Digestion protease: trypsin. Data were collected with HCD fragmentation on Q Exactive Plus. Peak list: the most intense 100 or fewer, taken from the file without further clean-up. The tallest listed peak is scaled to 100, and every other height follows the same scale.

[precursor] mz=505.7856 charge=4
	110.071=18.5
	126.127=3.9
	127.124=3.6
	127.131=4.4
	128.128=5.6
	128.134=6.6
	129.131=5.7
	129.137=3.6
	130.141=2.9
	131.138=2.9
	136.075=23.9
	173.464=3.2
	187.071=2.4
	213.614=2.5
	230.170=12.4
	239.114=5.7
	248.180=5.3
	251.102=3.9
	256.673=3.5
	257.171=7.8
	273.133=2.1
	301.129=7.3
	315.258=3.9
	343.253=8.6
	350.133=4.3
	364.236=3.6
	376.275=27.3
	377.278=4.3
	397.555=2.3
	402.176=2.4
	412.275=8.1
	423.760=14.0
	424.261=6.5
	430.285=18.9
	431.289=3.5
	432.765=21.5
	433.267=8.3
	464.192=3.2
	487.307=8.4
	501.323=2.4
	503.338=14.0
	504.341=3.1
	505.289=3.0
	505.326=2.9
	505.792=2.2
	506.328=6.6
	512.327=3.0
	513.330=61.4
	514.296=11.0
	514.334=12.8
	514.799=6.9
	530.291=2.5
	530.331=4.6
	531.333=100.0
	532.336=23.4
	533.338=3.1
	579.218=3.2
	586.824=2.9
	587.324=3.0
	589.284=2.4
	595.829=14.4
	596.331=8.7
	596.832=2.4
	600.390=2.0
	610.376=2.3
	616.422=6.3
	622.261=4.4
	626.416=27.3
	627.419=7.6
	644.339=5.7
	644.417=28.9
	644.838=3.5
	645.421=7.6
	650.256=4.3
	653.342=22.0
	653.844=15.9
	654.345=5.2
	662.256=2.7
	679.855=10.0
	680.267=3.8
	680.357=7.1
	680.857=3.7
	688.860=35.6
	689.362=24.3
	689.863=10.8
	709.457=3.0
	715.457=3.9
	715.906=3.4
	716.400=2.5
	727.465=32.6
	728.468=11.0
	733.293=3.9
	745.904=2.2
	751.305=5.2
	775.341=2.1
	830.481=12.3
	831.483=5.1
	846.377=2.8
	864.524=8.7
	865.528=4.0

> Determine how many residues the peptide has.
It contains 13 residues.

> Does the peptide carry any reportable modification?
Yes, it is modified: a TMT 6/10/11-plex tag on the N-terminus and a TMT 6/10/11-plex tag on K13.

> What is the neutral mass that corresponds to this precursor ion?
Result 2019.113 Da; calc: (m/z − 1.00728) × 4.

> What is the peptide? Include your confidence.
{"(tmt)-ISTIADYYHTIHK(tmt)": "99%"}

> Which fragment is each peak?
110.071 -> immonium H, 126.127 -> reporter, 127.124 -> reporter, 127.131 -> reporter, 128.128 -> reporter, 128.134 -> reporter, 129.131 -> reporter, 129.137 -> reporter, 130.141 -> reporter, 131.138 -> reporter, 136.075 -> immonium Y, 187.071 -> int AD, 230.170 -> intact tag, 239.114 -> int HT, 257.171 -> y2(2+), 273.133 -> int YH-28, 301.129 -> int YH, 315.258 -> a1, 343.253 -> b1, 350.133 -> int ADY, 364.236 -> y4(2+), 376.275 -> y1, 377.278 -> y1 13C, 397.555 -> y7(3+), 402.176 -> int YHT, 412.275 -> b2-18, 423.760 -> y5-18(2+), 424.261 -> y5-18(2+) 13C, 430.285 -> b2, 431.289 -> b2 13C, 432.765 -> y5(2+), 433.267 -> y5(2+) 13C, 464.192 -> int YYH, 503.338 -> a3, 504.341 -> a3 13C, 513.330 -> y2, 514.296 -> y6(2+), 514.334 -> y2 13C, 514.799 -> y6(2+) 13C, 531.333 -> b3, 532.336 -> b3 13C, 533.338 -> b3 13C2, 579.218 -> int DYYH, 586.824 -> y7-18(2+), 587.324 -> y7-18(2+) 13C, 595.829 -> y7(2+), 596.331 -> y7(2+) 13C, 596.832 -> y7(2+) 13C2, 616.422 -> a4, 626.416 -> y3, 627.419 -> y3 13C, 644.339 -> y8-18(2+), 644.417 -> b4, 644.838 -> y8-18(2+) 13C, 645.421 -> b4 13C, 653.342 -> y8(2+), 653.844 -> y8(2+) 13C, 654.345 -> y8(2+) 13C2, 679.855 -> y9-18(2+), 680.357 -> y9-18(2+) 13C, 680.857 -> y9-18(2+) 13C2, 688.860 -> y9(2+), 689.362 -> y9(2+) 13C, 689.863 -> y9(2+) 13C2, 709.457 -> y4-18, 715.457 -> b5, 727.465 -> y4, 728.468 -> y4 13C, 830.481 -> b6, 831.483 -> b6 13C, 864.524 -> y5, 865.528 -> y5 13C

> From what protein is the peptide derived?
Uncharacterized protein (CTHT_0024080, G0S549, Chaetomium thermophilum), residues 377 to 389.

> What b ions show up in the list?
b1, b2, b3, b4, b5 and b6.

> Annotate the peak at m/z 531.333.
Ion b3 is the peak at m/z 531.333: the first 3 residues (IST), charge 1+.